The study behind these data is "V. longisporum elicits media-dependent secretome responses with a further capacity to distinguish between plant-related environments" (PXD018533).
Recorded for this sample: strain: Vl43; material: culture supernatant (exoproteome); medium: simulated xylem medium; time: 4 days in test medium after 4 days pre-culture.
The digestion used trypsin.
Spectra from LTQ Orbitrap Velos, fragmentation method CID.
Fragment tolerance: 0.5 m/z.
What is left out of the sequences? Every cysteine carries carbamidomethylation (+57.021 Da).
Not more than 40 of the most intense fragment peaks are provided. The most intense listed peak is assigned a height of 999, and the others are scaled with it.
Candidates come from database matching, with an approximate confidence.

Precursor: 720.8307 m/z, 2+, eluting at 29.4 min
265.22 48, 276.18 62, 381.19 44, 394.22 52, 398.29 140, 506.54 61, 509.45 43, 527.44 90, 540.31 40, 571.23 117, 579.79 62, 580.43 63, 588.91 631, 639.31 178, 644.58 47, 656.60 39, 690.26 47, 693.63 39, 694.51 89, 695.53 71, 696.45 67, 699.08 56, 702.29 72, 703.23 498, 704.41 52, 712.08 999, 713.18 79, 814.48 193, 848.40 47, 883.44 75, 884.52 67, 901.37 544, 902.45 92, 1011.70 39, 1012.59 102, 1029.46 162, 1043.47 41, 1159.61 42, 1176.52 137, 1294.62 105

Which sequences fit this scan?
YTFQSTWENHK (prob. 99%)

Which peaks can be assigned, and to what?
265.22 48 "b2", 276.18 62 "?", 381.19 44 "y3-17", 394.22 52 "b3-18", 398.29 140 "y3", 506.54 61 "?", 509.45 43 "?", 527.44 90 "y4", 540.31 40 "b4", 571.23 117 "?", 579.79 62 "?", 580.43 63 "?", 588.91 631 "y9^2", 639.31 178 "y10^2", 644.58 47 "?", 656.60 39 "?", 690.26 47 "?", 693.63 39 "?", 694.51 89 "?", 695.53 71 "?", 696.45 67 "?", 699.08 56 "?", 702.29 72 "?", 703.23 498 "?", 704.41 52 "?", 712.08 999 "precursor-18^2", 713.18 79 "?", 814.48 193 "y6", 848.40 47 "?", 883.44 75 "y7-18", 884.52 67 "?", 901.37 544 "y7", 902.45 92 "y7 13C", 1011.70 39 "?", 1012.59 102 "y8-17", 1029.46 162 "y8", 1043.47 41 "b8", 1159.61 42 "y9-17", 1176.52 137 "y9", 1294.62 105 "b10"

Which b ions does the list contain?
b2, b4, b8 and b10.

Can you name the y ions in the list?
y3, y4, y6, y7, y8, y9 and y10.

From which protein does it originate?
rhamnogalacturonan endolyase (BN1708_013672, A0A0G4LN21), residues 218 to 228; the same sequence is also encoded elsewhere (other genes: 4).

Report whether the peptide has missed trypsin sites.
No.